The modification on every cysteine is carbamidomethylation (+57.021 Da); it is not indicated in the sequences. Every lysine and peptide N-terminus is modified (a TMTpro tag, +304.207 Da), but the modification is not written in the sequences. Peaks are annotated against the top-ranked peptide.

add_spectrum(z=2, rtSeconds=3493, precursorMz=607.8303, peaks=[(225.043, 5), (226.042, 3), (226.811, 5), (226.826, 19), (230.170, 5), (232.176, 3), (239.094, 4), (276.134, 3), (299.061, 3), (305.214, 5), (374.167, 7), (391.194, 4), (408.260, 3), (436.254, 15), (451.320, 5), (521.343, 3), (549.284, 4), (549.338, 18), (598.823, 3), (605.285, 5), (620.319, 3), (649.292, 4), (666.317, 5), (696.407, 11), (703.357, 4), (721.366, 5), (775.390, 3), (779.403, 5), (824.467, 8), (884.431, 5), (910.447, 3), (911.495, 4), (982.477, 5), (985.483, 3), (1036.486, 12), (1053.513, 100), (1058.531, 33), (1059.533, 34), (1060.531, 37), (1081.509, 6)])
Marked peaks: 391.194 is y3 +SER | 666.317 is y5 +FQ | 779.403 is y6 +I | 436.254 is b1 +M | 549.338 is b2 +I | 696.407 is b3 +F | 824.467 is b4 +Q | 911.495 is b5 +S | 374.167 is y3-NH3 | 649.292 is y5-NH3 | 408.260 is a1 | 521.343 is a2 | 598.823 is precursor-H2O²⁺ | 305.214 is whole tag
Rank 1: MIFQSER 99%
Mods: only the fixed ones
Molecular formula: C47[13C]7H88N12[15N]2O15S
Theoretical neutral mass: 1213.6450 Da
Mass error: +0.9 ppm
Explained intensity: 23%
Backbone bonds with an ion: 5 of 6
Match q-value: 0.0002
Source protein: Component of the Tol biopolymer transport system (Bd2053, Q6MLF8)
Species: Bdellovibrio bacteriovorus
Measured neutral mass: 1213.646 Da
Looks chimeric with: EDATYYAVVESDR, 3+, precursor 607.97. Ions: 549.284 is b2 | 605.285 is y5 | 620.319 is b3 | 721.366 is b4 | 775.390 is y7 | 884.431 is b5

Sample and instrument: The origin of the sample is Bdellovibrio bacteriovorus HD100. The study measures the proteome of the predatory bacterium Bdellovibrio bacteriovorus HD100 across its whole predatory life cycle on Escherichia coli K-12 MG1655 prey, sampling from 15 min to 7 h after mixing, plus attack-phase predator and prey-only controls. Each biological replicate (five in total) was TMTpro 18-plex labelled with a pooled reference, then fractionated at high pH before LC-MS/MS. The protease used was trypsin. Instrument for these spectra: Orbitrap Fusion Lumos.